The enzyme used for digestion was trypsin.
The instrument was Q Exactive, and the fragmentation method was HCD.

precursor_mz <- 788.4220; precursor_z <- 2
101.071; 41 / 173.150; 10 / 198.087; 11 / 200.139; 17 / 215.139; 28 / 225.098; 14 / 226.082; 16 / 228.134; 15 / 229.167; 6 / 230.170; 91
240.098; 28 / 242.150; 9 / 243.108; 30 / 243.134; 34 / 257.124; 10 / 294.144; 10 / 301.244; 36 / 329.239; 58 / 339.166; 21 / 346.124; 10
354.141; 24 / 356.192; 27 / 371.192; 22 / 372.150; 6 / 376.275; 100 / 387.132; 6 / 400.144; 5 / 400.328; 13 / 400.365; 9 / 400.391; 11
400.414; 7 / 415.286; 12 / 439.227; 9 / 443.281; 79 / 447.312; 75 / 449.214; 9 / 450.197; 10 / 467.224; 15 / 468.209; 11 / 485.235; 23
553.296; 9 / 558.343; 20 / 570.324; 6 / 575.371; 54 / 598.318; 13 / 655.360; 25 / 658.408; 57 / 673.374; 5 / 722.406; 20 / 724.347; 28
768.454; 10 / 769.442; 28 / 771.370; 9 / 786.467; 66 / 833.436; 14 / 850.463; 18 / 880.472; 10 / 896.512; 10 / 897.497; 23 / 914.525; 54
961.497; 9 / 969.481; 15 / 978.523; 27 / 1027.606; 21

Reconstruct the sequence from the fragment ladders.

For precursor m/z 788.4220 and charge 2+: neutral mass 1574.829 Da.

y ladder (C-terminus first), start = water + proton (19.018):
y1 376.275: +357.257 = K(+229.16)
y2 447.312: +71.037 = A
y3 575.371: +128.059 = Q
y4 722.406: +147.035 = M(+15.99)
y5 850.463: +128.057 = Q
y6 978.523: +128.060 = Q
From: last y ion; to: whole peptide (MH+); difference: 597.31 = residues left unassigned

b series read N-terminus first; origin at a proton (1.007):
b2 243.134: +242.127 = perhaps E + L/I (order unknown)
b3 371.192: +128.058 = Q
b4 485.235: +114.043 = N
b5 598.318: +113.083 = L/I

These steps get as far as [gap 242.127]QNLQQM[+15.9949]QAK[+229.1629], leaving the gaps open. L is written for L/I.

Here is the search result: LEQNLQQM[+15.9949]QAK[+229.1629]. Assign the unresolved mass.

242.127 Da is LE, whose residues add up to 242.127.
Peptide mass: 1574.829 Da (calculated).

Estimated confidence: almost certain, 99%
Marked peaks: 376.275 -> y1, 230.170 -> intact tag, 447.312 -> y2, 786.467 -> y5-CH4SO, 658.408 -> y4-CH4SO, 914.525 -> y6-CH4SO, 575.371 -> y3, 101.071 -> Imm-Q, 243.134 -> b2, 215.139 -> a2, 356.192 -> internal QNL, 978.523 -> y6, 354.141 -> internal EQN-H2O, 485.235 -> b4, 371.192 -> b3, 1027.606 -> y7-CH4SO, 558.343 -> y3-NH3, 722.406 -> y4, 850.463 -> y5, 467.224 -> b4-H2O, 833.436 -> y5-NH3, 598.318 -> b5, 468.209 -> b4-NH3, 961.497 -> y6-NH3, 372.150 -> internal EQN, 570.324 -> a5